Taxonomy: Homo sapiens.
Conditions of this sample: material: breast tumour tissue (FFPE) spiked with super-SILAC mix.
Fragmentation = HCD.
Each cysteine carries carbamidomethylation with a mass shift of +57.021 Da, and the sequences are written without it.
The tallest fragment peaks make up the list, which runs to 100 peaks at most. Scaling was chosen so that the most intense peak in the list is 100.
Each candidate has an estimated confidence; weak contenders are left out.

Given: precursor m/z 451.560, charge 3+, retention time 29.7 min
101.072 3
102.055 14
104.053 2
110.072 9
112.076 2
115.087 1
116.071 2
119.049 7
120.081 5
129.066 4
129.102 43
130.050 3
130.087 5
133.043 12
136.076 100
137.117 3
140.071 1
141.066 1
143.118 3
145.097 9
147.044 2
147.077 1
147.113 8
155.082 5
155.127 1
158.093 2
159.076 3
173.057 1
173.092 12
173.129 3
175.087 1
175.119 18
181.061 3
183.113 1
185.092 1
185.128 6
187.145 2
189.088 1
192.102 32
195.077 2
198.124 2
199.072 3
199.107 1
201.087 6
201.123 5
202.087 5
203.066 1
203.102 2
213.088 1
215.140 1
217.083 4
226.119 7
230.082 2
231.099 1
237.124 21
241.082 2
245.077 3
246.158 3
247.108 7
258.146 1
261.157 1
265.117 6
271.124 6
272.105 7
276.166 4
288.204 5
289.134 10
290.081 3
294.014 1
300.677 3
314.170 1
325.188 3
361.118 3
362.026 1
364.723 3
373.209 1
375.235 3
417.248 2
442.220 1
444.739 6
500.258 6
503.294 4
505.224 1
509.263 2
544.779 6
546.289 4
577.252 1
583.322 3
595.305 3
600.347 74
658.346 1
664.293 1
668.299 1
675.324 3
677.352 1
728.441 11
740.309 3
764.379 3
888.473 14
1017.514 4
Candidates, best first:
  YTAECKPQVTR - 99%
Theoretical neutral mass: 1351.6554 Da | Matched intensity: 63% | Source protein: Vitronectin (VTN, P04004)
Annotated peaks: 175.119 -> y1; 276.166 -> y2; 375.235 -> y3; 503.294 -> y4; 600.347 -> y5; 300.677 -> y5(2+); 728.441 -> y6; 364.723 -> y6(2+); 888.473 -> y7; 444.739 -> y7(2+); 1017.514 -> y8; 509.263 -> y8(2+); 544.779 -> y9(2+); 595.305 -> y10(2+); 265.117 -> b2; 158.093 -> y1-NH3; 583.322 -> y5-NH3; 500.258 -> y8-H2O(2+); 247.108 -> b2-H2O; 237.124 -> a2; 145.097 -> TA-CO internal; 155.082 -> TA-H2O internal; 173.092 -> TA internal; 173.129 -> VT-CO internal; 183.113 -> VT-H2O internal; 198.124 -> PQ-CO internal; 201.087 -> AE internal; 201.123 -> VT internal; 226.119 -> PQ internal; 289.134 -> CK internal; 290.081 -> EC internal; 325.188 -> PQV internal; 361.118 -> AEC internal; 101.072 -> imm(Q); 102.055 -> imm(E); 133.043 -> imm(C(cam)); 136.076 -> imm(Y)